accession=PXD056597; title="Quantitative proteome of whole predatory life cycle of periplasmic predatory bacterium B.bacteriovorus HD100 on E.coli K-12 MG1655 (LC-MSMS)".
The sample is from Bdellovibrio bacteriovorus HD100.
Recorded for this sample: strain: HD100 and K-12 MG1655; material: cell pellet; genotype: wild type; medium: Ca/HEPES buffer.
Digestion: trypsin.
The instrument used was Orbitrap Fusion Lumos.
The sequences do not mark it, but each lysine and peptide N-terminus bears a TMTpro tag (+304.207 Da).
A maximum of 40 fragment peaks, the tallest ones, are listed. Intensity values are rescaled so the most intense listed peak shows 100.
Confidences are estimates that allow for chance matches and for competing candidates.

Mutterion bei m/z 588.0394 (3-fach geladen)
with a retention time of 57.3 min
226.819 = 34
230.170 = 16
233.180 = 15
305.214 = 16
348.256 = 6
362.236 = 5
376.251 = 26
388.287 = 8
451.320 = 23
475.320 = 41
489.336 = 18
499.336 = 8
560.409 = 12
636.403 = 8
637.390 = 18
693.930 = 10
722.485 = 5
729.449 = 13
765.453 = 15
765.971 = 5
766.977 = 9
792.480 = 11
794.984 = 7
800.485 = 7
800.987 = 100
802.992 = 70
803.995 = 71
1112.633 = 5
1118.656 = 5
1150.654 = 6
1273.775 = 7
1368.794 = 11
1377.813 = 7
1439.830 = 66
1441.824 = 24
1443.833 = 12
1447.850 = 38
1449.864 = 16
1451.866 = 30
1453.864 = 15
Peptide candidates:
#1 AIFENKK | 0.99
Modified residues: only the fixed ones
Formula: C63[13C]21H139N13[15N]6O20
Intensity explained: 19%
Protein's organism: Bdellovibrio bacteriovorus
Precursor neutral mass: 1761.096 Da
Assigned peaks: b1 376.251; y1 451.320; b2 489.336; y5++ 637.390; tag ion 305.214; b4 765.453; y6++ 693.930; y3++ 499.336; b3 636.403; y5 1273.775; a1 348.256